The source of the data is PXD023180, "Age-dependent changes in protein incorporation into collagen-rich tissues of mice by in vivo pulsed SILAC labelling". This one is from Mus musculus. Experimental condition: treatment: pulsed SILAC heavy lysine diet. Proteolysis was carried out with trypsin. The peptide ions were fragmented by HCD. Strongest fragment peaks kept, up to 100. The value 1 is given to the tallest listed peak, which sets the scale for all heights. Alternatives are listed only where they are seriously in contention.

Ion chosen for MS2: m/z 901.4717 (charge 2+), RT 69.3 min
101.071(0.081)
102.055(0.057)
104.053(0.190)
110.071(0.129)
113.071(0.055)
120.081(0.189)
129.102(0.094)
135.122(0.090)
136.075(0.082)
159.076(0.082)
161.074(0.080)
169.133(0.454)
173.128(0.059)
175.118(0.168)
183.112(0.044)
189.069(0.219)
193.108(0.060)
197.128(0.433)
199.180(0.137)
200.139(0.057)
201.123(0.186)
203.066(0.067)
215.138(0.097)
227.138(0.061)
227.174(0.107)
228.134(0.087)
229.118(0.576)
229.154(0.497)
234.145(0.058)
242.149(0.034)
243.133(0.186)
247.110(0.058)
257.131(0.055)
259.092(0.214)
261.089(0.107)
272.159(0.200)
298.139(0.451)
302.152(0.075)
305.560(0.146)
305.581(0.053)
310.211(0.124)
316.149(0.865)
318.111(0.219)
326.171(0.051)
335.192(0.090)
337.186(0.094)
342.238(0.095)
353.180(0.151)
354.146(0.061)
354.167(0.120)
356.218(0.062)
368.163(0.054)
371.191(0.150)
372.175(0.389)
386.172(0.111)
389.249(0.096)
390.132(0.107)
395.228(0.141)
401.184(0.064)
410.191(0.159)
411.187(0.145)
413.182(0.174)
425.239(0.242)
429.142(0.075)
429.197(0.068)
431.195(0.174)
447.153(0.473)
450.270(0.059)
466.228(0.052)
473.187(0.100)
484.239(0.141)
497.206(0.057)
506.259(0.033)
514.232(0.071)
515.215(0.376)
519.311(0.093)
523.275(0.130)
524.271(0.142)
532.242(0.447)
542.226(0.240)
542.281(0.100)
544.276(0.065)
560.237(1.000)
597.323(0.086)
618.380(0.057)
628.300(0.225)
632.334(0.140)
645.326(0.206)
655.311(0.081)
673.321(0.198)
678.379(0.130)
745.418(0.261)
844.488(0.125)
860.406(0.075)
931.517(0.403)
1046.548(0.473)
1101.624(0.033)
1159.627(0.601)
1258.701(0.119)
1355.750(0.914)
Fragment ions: 175.12: y(1)+, 389.25: y(3)+, 632.33: y(5)+, 745.42: y(6)+, 844.49: y(7)+, 931.52: y(8)+, 1046.55: y(9)+, 1159.63: y(10)+, 1258.70: y(11)+, 1355.75: y(12)+, 678.38: y(12)++, 229.12: b(2)+, 316.15: b(3)+, 298.14: b(3)-H2O+, 201.12: a(2)+, 310.21: int. PVL, 425.24: int. PVLD, 102.06: imm. E, 104.05: imm. M
Candidate peptides: {"LDSMPVLDSVLNETLR": 0.99}
PTMs: none; Molecular formula: C77H132N20O27S; Theoretical neutral mass: 1800.9292 Da; Explained intensity: 34%; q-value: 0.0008; Source protein: Prostacyclin synthase (Ptgis, O35074); Peptide ends: one end was not made by the enzyme; Order taken from the database: L1-D2, N12-E13, T14-L15